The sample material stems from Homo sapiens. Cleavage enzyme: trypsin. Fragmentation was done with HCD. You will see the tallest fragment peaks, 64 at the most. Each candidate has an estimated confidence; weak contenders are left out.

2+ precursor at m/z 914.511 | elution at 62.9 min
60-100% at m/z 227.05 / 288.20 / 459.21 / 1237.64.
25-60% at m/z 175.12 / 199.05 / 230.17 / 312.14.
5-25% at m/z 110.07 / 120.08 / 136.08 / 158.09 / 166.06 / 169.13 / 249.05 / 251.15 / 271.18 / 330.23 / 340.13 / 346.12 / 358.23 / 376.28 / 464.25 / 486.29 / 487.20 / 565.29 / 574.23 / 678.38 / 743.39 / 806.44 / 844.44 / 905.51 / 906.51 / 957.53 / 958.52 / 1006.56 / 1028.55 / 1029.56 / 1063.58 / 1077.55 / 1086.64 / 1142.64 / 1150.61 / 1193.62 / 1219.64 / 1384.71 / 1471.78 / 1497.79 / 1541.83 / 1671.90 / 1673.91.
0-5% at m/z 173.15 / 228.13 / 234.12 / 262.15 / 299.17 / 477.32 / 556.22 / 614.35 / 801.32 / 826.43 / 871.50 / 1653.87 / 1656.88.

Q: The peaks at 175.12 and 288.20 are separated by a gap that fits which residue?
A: The distance between the peaks is 113.08, which fits the residue mass of leucine or isoleucine (L/I), 113.08.

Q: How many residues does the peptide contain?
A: Residue count: 14.

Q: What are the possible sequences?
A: (tmt)-QQQETLAIQVGDLR
Conf.: 99%

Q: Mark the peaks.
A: 158.09: y1-NH3 | 175.12: y1 | 230.17: whole tag | 271.18: y2-NH3 | 288.20: y2 | 330.23: a1 | 358.23: b1 | 486.29: b2 | 614.35: b3 | 743.39: b4 | 826.43: b5-H2O | 844.44: b5 | 871.50: y8 | 905.51: precursor-H2O^2 | 957.53: b6 | 958.52: b6+i | 1028.55: b7

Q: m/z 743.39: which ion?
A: The signal at m/z 743.39 corresponds to b4, namely the first 4 residues (QQQE), charge 1+.

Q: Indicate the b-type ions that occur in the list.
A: b1, b2, b3, b4, b5, b6 and b7.